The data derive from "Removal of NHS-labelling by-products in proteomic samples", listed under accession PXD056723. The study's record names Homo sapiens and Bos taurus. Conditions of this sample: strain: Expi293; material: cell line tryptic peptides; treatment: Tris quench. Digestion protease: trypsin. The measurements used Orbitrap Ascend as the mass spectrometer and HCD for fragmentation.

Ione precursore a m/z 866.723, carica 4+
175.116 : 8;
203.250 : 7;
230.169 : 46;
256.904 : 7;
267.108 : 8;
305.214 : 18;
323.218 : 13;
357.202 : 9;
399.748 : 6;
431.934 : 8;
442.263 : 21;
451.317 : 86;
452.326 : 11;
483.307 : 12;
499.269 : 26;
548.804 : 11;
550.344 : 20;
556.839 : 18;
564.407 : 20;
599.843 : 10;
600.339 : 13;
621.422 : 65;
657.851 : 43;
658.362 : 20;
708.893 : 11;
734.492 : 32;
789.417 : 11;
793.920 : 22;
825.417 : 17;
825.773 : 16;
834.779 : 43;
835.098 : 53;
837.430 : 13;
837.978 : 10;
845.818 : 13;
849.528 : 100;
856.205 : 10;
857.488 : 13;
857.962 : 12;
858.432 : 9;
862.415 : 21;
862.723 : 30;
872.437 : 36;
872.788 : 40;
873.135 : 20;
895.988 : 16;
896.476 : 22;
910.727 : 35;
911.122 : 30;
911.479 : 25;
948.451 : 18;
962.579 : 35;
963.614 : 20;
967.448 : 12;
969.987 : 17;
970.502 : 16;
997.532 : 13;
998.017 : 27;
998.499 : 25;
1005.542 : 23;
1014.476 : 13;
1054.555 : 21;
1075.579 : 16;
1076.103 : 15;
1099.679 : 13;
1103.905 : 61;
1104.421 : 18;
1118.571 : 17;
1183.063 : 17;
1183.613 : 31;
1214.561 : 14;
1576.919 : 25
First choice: (tmtpro)-K(tmtpro)NNFSDTGNFGFGIQEHIDLGIK(tmtpro)
Conf.: very strong, 99%
Monoisotopic mass: 3462.8717 Da
Explained intensity: 29%
Bond coverage: 12 of 22
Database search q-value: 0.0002
Species: Homo sapiens
Neutral mass: 3462.863 Da
Residues the ladder does not order: K1-N3, S5-D6, T7-N9, F10-G13, H17-I18, D19-L20
Assigned peaks:
y1	451.317
y2	564.407
y3	621.422
y5	849.528
y7	1099.679
y7(2+)	550.344
y17(2+)	1075.579
b3(2+)	483.307
b4(2+)	556.839
b9(2+)	793.920
b13(2+)	998.017
b14(2+)	1054.555
b15(2+)	1118.571
y13-NH3(2+)	857.488
cleaved tag	305.214